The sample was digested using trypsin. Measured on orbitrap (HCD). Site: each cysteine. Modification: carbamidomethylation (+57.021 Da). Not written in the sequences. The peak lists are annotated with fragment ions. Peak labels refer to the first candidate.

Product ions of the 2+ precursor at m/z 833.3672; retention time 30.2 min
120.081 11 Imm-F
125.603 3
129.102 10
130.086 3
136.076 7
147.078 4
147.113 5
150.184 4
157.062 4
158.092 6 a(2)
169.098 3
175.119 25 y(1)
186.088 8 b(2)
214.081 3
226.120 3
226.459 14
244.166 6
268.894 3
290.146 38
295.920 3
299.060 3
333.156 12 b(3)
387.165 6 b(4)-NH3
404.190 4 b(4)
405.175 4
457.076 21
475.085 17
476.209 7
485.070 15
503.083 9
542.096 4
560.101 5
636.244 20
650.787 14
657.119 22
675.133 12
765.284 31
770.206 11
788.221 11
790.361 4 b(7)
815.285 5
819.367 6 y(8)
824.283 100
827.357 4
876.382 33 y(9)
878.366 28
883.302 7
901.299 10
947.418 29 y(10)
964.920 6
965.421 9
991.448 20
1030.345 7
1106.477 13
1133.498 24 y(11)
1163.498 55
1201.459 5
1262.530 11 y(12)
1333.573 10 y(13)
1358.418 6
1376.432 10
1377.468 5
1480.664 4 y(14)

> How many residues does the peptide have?
Peptide length = 16 residues.

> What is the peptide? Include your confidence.
NAFAEWAGGGNESAER
P(correct): 99%

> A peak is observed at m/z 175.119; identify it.
m/z: 175.119 | Ion: y(1) | Description: the last residue (R), charge 1+

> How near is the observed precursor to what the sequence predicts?
Error +1.2 ppm vs. calculated m/z 833.3662.

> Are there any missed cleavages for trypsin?
None.

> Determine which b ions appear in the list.
b2, b3, b4 and b7.